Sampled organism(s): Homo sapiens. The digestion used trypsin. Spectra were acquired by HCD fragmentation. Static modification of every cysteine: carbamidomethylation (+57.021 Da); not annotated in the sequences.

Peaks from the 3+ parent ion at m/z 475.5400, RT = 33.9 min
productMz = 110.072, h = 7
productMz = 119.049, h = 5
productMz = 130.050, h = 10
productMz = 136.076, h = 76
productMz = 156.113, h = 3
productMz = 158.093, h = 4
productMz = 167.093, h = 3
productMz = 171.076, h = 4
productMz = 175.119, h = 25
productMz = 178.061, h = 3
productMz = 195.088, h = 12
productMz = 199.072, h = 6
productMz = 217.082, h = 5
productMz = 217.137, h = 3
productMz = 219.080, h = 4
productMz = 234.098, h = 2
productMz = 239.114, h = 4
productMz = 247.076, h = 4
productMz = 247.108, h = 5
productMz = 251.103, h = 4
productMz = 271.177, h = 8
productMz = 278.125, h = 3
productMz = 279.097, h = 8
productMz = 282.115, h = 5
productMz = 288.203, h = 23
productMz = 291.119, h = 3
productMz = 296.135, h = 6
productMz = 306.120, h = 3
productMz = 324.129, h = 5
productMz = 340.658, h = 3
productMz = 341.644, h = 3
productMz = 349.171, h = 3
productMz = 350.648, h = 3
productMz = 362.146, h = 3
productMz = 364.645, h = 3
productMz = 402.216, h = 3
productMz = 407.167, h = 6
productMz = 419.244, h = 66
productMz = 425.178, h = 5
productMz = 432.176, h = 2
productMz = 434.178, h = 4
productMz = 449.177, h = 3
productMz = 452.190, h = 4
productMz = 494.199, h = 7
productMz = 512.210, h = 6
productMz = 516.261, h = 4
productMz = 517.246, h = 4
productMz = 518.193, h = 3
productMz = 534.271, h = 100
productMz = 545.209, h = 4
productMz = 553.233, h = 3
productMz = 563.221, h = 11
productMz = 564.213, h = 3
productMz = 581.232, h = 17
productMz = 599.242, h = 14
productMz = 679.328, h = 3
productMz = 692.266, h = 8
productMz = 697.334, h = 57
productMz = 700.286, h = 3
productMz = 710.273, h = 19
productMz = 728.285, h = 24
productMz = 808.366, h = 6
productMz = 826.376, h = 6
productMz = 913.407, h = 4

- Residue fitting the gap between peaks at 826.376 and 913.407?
  Spacing 87.031 -> serine (S), residue mass 87.032.

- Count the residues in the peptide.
  The peptide is 12 residues long.

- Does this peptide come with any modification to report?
  Yes, deamidation on Q1.

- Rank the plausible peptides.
  Q[Deamidated]GHTSSEYDMLR
Match probability: 0.99
Other candidates: none close

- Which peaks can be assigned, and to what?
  [(110.072, "imm. H"), (136.076, "imm. Y"), (158.093, "y1-NH3"), (167.093, "internal GH-CO"), (175.119, "y1"), (195.088, "internal GH"), (199.072, "internal SE-H2O"), (217.082, "internal SE"), (219.080, "internal DM-CO"), (239.114, "internal HT"), (247.076, "internal DM"), (251.103, "internal YD-CO"), (271.177, "y2-NH3"), (279.097, "internal YD"), (288.203, "y2"), (291.119, "b6-H2O^2"), (296.135, "a3"), (306.120, "b3-H2O"), (324.129, "b3"), (340.658, "y5-NH3^2"), (349.171, "y5^2"), (364.645, "b7^2"), (402.216, "y3-NH3"), (407.167, "b4-H2O"), (419.244, "y3"), (425.178, "b4"), (494.199, "b5-H2O"), (512.210, "b5"), (516.261, "y4-H2O"), (517.246, "y4-NH3"), (534.271, "y4"), (581.232, "b6-H2O"), (599.242, "b6"), (679.328, "y5-H2O"), (697.334, "y5"), (700.286, "a7"), (710.273, "b7-H2O"), (728.285, "b7"), (808.366, "y6-H2O"), (826.376, "y6"), (913.407, "y7")]

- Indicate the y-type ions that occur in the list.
  y1, y2, y3, y4, y5, y6 and y7.

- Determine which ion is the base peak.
  m/z 534.271 is identified as y4, representing the last 4 residues (DMLR), charge 1+.

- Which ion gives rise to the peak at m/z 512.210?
  Identity of m/z 512.210: b5 - the first 5 residues (QGHTS), charge 1+.